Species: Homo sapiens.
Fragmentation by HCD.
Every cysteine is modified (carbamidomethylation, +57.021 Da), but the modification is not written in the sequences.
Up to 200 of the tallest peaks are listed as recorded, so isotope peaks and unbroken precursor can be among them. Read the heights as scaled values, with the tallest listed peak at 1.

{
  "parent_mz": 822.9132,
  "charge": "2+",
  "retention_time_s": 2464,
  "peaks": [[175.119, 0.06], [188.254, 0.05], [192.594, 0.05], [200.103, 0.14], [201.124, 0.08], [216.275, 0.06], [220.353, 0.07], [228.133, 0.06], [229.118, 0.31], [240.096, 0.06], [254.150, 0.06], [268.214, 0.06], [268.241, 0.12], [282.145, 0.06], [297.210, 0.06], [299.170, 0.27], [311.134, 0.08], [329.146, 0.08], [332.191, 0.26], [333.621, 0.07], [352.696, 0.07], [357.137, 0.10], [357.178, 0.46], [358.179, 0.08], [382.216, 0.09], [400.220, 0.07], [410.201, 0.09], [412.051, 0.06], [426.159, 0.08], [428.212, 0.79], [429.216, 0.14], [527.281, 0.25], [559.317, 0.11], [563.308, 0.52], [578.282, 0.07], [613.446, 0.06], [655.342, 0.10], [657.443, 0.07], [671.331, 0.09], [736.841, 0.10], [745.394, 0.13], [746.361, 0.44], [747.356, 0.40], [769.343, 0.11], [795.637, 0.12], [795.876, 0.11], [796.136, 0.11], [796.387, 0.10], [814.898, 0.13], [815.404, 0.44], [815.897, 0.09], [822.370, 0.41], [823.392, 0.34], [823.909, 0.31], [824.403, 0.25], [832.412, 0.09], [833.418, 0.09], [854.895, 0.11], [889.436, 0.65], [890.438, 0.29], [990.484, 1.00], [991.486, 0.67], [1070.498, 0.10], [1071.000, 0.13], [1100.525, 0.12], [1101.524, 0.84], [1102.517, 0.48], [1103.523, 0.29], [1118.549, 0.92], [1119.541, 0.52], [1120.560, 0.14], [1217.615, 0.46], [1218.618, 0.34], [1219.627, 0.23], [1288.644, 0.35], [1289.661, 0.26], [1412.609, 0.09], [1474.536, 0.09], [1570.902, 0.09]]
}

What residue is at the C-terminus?
K = lysine.

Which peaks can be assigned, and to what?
{"332.191": "y3 +NAK", "559.317": "y5 +NL", "745.394": "y7 +AD", "832.412": "y8 +S", "889.436": "y9 +G", "990.484": "y10 +T", "1118.549": "y11 +Q", "1217.615": "y12 +V", "1288.644": "y13 +A", "229.118": "b2 +VE", "357.178": "b3 +Q", "428.212": "b4 +A", "527.281": "b5 +V", "655.342": "b6 +Q", "815.404": "y8-17", "1100.525": "y11-18", "1101.524": "y11-17", "410.201": "b4-18", "201.124": "a2", "400.220": "a4", "200.103": "internal-QA", "228.133": "internal-VQ", "299.170": "internal-QAV", "311.134": "internal-EQA-18", "329.146": "internal-EQA", "358.179": "b3 isotope", "429.216": "b4 isotope", "833.418": "y8 isotope", "890.438": "y9 isotope", "991.486": "y10 isotope", "1218.618": "y12 isotope", "1219.627": "y12 2nd isotope"}

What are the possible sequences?
VEQAVQTGSADNLNAK
Confidence: 0.99
Other candidates: -

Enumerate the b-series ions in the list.
b2, b3, b4, b5 and b6.

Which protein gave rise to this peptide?
Protein LSM14 homolog B (LSM14B, Q9BX40), residues 157 to 172.

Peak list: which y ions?
y3, y5, y7, y8, y9, y10, y11, y12 and y13.

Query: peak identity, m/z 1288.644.
The signal at m/z 1288.644 corresponds to y13, namely the last 13 residues (AVQTGSADNLNAK), charge 1+.